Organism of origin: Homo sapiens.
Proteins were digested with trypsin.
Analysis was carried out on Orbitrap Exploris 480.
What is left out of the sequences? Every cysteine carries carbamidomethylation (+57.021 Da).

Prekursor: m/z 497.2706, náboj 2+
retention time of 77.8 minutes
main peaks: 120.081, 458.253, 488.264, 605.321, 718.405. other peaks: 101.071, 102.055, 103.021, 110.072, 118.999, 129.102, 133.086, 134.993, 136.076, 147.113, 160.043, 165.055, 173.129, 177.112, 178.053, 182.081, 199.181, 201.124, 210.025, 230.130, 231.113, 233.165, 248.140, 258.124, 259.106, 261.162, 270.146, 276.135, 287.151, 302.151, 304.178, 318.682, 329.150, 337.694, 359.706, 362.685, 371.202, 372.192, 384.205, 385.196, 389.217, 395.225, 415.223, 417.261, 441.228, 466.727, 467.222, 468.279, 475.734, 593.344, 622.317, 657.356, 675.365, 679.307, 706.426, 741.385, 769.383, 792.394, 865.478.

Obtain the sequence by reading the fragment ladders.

Precursor (2+) at m/z 497.2706: neutral mass 992.527 Da.

Reading the y ions from the C-terminus, with water plus a proton (19.018) as the start:
y2 302.151: +283.133 = possibly P + W
y3 458.253: +156.102 = R
y4 605.321: +147.068 = F
y5 718.405: +113.084 = L/I
y6 865.478: +147.073 = F
Interval from the last y ion to the full peptide (MH+): 128.06 = Q

b ladder, starting at 1.007 for a proton, read from the N-terminus:
b2 276.135: +275.128 = possibly F + Q, or K + M(+15.99)
b3 389.217: +113.082 = L/I

Result: QFLFR[gap 283.133], incomplete where a mass is shown. Each L may be isoleucine.

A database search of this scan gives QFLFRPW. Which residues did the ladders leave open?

283.133: PW, 283.132 by calculation
Calculated mass 992.523 Da; observed 992.527 Da.

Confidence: 0.99
Annotated peaks:
101.071: a(1)
120.081: immonium F
233.165: FL-CO internal
248.140: a(2)
258.124: b(2)-H2O
259.106: b(2)-NH3
261.162: FL internal
276.135: b(2)
302.151: y(2)
304.178: FR internal
337.694: b(5)-H2O²⁺
359.706: y(5)²⁺
372.192: b(3)-NH3
389.217: b(3)
395.225: b(6)²⁺
417.261: LFR internal
441.228: y(3)-NH3
458.253: y(3)
488.264: parent-H2O²⁺
605.321: y(4)
675.365: b(5)-NH3
718.405: y(5)
865.478: y(6)